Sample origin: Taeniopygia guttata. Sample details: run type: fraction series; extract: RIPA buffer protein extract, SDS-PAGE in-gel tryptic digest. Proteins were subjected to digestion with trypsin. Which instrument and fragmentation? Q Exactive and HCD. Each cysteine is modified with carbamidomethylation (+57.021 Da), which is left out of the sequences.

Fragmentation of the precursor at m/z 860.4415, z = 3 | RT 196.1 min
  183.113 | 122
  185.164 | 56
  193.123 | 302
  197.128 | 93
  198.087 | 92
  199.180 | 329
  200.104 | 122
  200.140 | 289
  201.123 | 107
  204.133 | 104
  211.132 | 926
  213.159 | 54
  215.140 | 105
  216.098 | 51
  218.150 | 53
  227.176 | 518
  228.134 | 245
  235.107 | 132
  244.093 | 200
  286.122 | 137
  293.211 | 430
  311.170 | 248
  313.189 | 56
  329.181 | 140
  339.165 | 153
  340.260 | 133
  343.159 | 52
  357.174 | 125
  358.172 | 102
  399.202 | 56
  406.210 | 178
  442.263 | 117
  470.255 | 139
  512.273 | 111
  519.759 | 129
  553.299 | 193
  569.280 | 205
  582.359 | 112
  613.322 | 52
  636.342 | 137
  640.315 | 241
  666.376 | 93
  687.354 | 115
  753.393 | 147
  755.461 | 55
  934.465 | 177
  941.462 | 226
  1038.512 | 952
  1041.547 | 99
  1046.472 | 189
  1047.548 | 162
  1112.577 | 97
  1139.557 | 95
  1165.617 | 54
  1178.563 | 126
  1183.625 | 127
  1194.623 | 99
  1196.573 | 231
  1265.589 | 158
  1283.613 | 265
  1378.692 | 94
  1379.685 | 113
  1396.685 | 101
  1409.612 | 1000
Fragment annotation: 218.15 (y2 +AK) | 406.21 (y4 +GM) | 569.28 (y5 +Y) | 640.32 (y6 +A) | 753.39 (y7 +I) | 941.46 (y9 +GM) | 1038.51 (y10 +P) | 519.76 (y10^2+) | 1139.56 (y11 +T) | 1196.57 (y12 +G) | 1283.61 (y13 +S) | 1396.69 (y14 +L) | 244.09 (b3 +EGG) | 357.17 (b4 +L) | 470.26 (b5 +L) | 1041.55 (b11) | 1112.58 (b12 +A) | 1183.63 (b13 +A) | 200.14 (y2-H2O) | 201.12 (y2-NH3) | 1178.56 (y12-H2O) | 1265.59 (y13-H2O) | 1378.69 (y14-H2O) | 1379.69 (y14-NH3) | 339.17 (b4-H2O) | 553.30 (b6-H2O) | 666.38 (b7-H2O) | 1165.62 (b13-H2O) | 216.10 (a3) | 329.18 (a4) | 442.26 (a5) | 228.13 (int. GGL) | 286.12 (int. PGM) | 343.16 (int. SGTP) | 358.17 (int. TGAQ) | 399.20 (int. PGMI)
Candidate: EGGLLTLTGAQAALSGTPGMIAYGMAK (near certain, 99%)
Chemical formula: C112H187N29O36S2 | Calculated mass: 2578.3135 Da | Backbone bonds with an ion: 16 of 26 | From protein: Dihydropteridine reductase (QDPR, A0A674G857) | Residues: 164-190 | Protein's organism: Taeniopygia guttata | Residues whose order the peaks leave open: E1-G3, T6-Q11, G19-M20, G24-M25, A26-K27